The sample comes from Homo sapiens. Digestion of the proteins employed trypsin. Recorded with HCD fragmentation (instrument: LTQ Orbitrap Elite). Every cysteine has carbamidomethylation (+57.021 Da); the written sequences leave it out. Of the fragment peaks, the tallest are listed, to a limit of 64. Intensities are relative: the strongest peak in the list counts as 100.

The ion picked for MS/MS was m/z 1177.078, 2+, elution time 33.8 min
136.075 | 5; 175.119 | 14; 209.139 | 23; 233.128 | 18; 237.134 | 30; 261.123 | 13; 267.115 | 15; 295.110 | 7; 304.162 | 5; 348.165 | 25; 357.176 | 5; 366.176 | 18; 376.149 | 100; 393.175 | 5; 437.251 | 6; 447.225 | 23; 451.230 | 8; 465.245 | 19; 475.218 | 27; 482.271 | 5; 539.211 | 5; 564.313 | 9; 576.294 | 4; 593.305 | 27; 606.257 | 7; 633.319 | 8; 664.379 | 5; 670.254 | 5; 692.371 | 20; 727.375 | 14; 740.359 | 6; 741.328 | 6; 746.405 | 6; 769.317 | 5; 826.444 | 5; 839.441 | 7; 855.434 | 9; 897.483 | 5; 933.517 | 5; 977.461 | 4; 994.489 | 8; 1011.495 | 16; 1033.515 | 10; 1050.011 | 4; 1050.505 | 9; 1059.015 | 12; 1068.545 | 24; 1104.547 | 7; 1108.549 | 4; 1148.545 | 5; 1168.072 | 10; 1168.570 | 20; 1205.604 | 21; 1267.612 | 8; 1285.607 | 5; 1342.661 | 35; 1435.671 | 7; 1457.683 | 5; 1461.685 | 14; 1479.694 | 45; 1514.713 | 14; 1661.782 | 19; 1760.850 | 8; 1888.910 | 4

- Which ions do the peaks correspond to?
  175.119 [y1+ +R]; 304.162 [y2+ +E]; 451.230 [y3+ +F]; 564.313 [y4+ +L]; 727.375 [y5+ +Y]; 826.444 [y6+ +V]; 897.483 [y7+ +A]; 1068.545 [y9+ +GN]; 1205.604 [y10+ +H]; 1342.661 [y11+ +H]; 1457.683 [y12+ +D]; 1514.713 [y13+ +G]; 1661.782 [y14+ +F]; 1760.850 [y15+ +V]; 1888.910 [y16+ +Q]; 994.489 [y17++ +V]; 1059.015 [y18++ +E]; 1108.549 [y19++ +V]; 237.134 [b2+ +HV]; 366.176 [b3+ +E]; 465.245 [b4+ +V]; 593.305 [b5+ +Q]; 692.371 [b6+ +V]; 839.441 [b7+ +F]; 1011.495 [b9+ +GD]; 1148.545 [b10+ +H]; 1285.607 [b11+ +H]; 1050.011 [y18-H2O++]; 1050.505 [y18-NH3++]; 348.165 [b3-H2O+]; 209.139 [a2+]; 437.251 [a4+]; 664.379 [a6+]; 1168.072 [parent-H2O++]; 1168.570 [parent-NH3++]; 357.176 [EVQ internal]; 136.075 [Imm-Y]

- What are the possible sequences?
  HVEVQVFGDHHGNAVYLFER (99%)

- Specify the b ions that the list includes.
  b2, b3, b4, b5, b6, b7, b9, b10 and b11.

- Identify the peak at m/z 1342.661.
  Assignment for m/z 1342.661: y11+, i.e. the last 11 residues (HHGNAVYLFER), charge 1+.

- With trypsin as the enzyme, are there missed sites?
  None.

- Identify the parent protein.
  Methylcrotonoyl-CoA carboxylase subunit alpha, mitochondrial (MCCC1, Q96RQ3), residues 255 to 274.